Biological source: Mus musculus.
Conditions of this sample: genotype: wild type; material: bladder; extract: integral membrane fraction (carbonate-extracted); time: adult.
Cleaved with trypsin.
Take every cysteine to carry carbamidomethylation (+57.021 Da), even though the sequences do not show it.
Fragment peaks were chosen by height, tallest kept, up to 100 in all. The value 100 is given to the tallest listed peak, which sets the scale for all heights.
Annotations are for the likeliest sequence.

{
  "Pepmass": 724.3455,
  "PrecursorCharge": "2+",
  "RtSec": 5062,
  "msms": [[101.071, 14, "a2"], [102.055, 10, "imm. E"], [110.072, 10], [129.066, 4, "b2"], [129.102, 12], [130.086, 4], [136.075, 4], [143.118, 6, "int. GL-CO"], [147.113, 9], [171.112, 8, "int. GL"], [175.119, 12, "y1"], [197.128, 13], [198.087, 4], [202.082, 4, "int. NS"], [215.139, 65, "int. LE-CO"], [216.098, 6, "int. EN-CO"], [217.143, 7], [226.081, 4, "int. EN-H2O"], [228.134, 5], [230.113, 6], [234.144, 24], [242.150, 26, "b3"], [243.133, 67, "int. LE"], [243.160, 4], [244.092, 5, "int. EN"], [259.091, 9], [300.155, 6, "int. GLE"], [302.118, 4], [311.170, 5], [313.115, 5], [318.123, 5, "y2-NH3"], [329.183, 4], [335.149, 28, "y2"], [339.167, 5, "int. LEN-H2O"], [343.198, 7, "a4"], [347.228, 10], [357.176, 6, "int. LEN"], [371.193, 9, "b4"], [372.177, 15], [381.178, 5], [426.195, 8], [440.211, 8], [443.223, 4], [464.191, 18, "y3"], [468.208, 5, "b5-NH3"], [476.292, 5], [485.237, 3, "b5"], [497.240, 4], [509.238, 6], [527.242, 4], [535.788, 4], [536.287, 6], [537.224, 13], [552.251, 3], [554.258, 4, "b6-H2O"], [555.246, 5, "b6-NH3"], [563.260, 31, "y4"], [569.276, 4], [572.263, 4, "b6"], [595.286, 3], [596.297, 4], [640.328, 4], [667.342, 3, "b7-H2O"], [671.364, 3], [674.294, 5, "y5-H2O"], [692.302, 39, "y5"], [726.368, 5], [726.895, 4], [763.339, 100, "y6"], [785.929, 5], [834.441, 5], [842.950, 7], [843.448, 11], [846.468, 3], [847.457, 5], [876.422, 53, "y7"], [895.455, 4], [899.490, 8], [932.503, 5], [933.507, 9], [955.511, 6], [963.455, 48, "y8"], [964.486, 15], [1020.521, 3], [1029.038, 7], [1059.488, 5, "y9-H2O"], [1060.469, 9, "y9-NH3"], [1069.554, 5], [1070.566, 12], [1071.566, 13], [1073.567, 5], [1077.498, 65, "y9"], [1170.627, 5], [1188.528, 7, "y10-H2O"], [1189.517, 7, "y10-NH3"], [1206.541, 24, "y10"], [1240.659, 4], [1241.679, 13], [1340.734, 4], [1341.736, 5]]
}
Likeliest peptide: AGLENSLAEVECR - 99%
Precursor error: -0.6 ppm; Measured neutral mass: 1446.676 Da; Residues whose order the peaks leave open: A1-G2